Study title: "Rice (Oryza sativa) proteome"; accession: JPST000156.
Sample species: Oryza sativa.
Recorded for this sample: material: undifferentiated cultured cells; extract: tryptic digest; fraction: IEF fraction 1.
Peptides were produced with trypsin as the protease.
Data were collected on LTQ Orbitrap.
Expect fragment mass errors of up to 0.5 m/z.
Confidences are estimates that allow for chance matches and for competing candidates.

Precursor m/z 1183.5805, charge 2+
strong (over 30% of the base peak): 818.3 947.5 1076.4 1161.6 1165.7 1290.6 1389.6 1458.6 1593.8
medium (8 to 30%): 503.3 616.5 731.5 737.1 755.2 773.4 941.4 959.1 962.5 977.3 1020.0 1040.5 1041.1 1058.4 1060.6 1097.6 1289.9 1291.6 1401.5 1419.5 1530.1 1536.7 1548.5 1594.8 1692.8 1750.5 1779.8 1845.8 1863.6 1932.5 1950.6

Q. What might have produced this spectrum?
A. DVLDGSSVGFVETLESDLSQLR
Posterior probability: 99%

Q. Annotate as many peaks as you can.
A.
* 1593.8 = y14
* 1290.6 = y11
* 947.5 = y8
* 1076.4 = b11
* 818.3 = y7
* 1389.6 = y12
* 1161.6 = y10
* 1060.6 = y9
* 503.3 = y4
* 1692.8 = y15
* 755.2 = b8-18
* 731.5 = y6
* 1779.8 = y16
* 1594.8 = y14 iso1
* 1419.5 = b14
* 1058.4 = b11-18
* 1536.7 = y13
* 773.4 = b8
* 977.3 = b10
* 1845.8 = b18-18
* 1020.0 = y19^2
* 962.5 = y18^2
* 616.5 = y5
* 1291.6 = y11 iso1